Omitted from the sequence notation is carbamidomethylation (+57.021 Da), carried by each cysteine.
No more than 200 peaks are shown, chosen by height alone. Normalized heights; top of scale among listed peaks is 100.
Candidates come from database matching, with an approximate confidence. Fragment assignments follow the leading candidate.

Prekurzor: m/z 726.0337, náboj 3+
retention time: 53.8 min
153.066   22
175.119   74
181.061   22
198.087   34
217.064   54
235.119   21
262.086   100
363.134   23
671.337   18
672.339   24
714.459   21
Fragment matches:
175.119 → y1
714.459 → y6
262.086 → b2
363.134 → b3
198.087 → b2-CH4SO
235.119 → int(PH)
Top candidate: M(+15.99)NTSPHADALRHDLELALR
Confidence: 60%
Other candidates: none of these [40%]

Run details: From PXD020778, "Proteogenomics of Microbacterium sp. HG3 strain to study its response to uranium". Sample: Microbacterium sp. Proteins were cut into peptides with trypsin. The mass spectrometer was Q Exactive HF.